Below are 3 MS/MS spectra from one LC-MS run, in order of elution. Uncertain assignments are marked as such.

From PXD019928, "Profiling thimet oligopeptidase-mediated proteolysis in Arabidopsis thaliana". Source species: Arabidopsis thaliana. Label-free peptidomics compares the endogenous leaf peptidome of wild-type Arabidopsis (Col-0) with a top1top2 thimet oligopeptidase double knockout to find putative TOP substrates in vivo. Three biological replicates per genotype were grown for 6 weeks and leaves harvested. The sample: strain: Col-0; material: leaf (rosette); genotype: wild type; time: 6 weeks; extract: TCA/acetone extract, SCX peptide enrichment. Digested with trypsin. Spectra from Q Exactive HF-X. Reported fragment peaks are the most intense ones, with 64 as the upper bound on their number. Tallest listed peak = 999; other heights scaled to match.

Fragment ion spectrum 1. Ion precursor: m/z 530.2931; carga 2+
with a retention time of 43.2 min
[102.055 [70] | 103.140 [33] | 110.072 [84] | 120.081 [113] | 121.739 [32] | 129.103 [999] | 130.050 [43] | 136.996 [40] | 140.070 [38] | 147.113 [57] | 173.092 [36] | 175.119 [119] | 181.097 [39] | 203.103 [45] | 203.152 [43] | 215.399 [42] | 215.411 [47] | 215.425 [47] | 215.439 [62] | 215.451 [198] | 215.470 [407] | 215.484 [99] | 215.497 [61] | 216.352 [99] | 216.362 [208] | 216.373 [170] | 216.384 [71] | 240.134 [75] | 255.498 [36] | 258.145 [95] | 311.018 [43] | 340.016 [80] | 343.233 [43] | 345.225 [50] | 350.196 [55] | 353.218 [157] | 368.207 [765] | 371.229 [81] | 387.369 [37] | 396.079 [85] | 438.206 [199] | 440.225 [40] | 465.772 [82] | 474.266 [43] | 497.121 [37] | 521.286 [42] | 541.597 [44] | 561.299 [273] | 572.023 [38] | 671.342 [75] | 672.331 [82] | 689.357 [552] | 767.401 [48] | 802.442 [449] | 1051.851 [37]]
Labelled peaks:
175.119: y1 +R
345.225: y3 +AV
474.266: y4 +E
561.299: y5 +S
689.357: y6 +Q
802.442: y7 +L
465.772: y8^2+ +K
130.050: b1 +(ac)-S
258.145: b2 +K
371.229: b3 +L
671.342: y6-H2O
672.331: y6-NH3
240.134: b2-H2O
353.218: b3-H2O
102.055: a1
343.233: a3
521.286: precursor-H2O^2+
Match: (ac)-SKLQSEAVR (98%)
Error: -0.4 ppm | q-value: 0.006 | Precursor neutral mass: 1058.572 Da

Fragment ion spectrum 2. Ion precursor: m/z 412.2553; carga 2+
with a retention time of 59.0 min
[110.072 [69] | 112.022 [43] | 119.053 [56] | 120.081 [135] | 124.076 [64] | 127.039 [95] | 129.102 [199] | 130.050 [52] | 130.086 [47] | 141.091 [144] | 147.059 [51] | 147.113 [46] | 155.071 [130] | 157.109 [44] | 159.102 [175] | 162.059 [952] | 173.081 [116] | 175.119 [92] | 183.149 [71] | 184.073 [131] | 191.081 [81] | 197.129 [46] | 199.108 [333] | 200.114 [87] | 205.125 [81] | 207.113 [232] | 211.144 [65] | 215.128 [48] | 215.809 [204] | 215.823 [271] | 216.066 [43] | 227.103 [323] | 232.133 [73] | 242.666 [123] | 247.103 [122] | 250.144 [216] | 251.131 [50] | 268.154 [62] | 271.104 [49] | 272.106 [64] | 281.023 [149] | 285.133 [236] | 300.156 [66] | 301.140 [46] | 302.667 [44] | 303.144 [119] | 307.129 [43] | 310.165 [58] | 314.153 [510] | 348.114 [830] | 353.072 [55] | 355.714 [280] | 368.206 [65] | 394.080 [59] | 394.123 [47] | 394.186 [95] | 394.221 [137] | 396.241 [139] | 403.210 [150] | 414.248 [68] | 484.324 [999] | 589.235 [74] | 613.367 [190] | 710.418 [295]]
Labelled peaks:
175.119: y1 +R
484.324: y4 +PVI
242.666: y4^2+
613.367: y5 +E
710.418: y6 +P
355.714: y6^2+
211.144: b2 +LP
157.109: y1-H2O
183.149: a2
Match: LPEPVIR (15%); or IPEPVIR (15%)
Precursor neutral mass: 822.496 Da

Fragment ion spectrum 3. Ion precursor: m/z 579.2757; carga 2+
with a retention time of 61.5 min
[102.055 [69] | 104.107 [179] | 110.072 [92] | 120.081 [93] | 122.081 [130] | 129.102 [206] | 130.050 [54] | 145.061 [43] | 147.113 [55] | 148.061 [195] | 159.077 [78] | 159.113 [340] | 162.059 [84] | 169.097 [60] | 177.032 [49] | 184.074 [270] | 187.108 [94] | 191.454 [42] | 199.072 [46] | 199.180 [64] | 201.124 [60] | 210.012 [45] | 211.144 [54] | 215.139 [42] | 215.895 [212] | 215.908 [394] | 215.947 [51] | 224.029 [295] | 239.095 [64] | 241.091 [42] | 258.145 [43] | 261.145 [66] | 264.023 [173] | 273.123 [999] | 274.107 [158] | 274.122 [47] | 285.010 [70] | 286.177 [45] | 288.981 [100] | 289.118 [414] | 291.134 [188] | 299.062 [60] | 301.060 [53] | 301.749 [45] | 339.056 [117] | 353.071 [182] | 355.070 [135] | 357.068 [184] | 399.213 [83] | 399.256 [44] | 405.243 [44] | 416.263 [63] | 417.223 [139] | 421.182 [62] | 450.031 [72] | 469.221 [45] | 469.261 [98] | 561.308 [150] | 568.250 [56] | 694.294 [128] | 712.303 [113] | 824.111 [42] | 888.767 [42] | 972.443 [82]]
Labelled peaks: none
Match: no peptide assigned
Precursor neutral mass: 1156.537 Da